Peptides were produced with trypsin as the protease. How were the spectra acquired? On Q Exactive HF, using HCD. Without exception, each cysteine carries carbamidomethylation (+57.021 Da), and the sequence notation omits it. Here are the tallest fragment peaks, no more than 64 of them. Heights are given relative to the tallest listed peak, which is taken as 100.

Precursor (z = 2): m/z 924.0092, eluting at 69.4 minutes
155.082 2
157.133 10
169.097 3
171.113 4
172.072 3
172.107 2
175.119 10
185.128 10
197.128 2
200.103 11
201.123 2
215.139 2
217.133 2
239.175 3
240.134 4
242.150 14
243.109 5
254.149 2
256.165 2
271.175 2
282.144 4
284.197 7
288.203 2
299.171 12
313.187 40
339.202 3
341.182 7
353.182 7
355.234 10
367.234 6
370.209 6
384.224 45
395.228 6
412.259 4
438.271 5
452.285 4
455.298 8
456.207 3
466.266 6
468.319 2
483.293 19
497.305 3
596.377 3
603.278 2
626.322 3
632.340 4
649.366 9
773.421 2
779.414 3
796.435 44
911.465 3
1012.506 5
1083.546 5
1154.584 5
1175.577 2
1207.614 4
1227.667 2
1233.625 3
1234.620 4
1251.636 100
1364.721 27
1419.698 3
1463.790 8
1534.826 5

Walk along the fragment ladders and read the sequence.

The precursor at m/z 924.0092 with charge 2+ has a neutral mass of 1846.004 Da.

y series (read from the C-terminus; start 19.018, water plus a proton):
y1 175.119: +156.101 = R
y2 288.203: +113.084 = L/I
y? 649.366: +361.163 = unidentified residues
y? 796.435: +147.069 = F
y? 911.465: +115.030 = D
y? 1012.506: +101.041 = T
y? 1083.546: +71.040 = A
y? 1154.584: +71.038 = A
y? 1251.636: +97.052 = P
y? 1364.721: +113.085 = L/I
y? 1463.790: +99.069 = V
y? 1534.826: +71.036 = A
Delta (MH+ - last y): 312.19 = maybe R + R

The b ladder begins at 1.007 (a proton) and is read from the N-terminus:
b2 185.128: +184.121 = possibly A + L/I
b3 313.187: +128.059 = Q
b4 384.224: +71.037 = A
b5 483.293: +99.069 = V
b6 596.377: +113.084 = L/I

Sequence with mass gaps: [184.121 Da]QAVLPAATDF[361.163 Da]LR. L stands for leucine or isoleucine, which have the same mass.

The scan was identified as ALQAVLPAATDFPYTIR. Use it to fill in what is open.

Gap 184.121 -> AL (184.121)
Gap 361.163 -> PYT (361.164)
Whole peptide: calculated 1845.999 Da, measured 1846.004.

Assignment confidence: confident
Peak assignments:
1251.636: y(11)+
384.224: b(4)+
796.435: y(6)+
313.187: b(3)+
1364.721: y(12)+
483.293: b(5)+
242.150: LQ internal
299.171: QAV internal
200.103: QA internal
175.119: y(1)+
185.128: b(2)+
157.133: a(2)+
649.366: y(5)+
455.298: a(5)+
1463.790: y(13)+
284.197: AVL internal
341.182: PAAT internal
466.266: b(5)-NH3+
1534.826: y(14)+
1083.546: y(9)+
1012.506: y(8)+
1154.584: y(10)+
632.340: y(5)-NH3+
171.113: AV internal
412.259: LQAV internal
1234.620: y(11)-NH3+
240.134: PAA internal
169.097: PA internal
911.465: y(7)+
1233.625: y(11)-H2O+
456.207: PAATD internal
596.377: b(6)+
626.322: y(11)++
779.414: y(6)-NH3+
172.107: QA-CO internal
197.128: TI-H2O internal
288.203: y(2)+
215.139: TI internal
603.278: PAATDF internal
271.175: y(2)-NH3+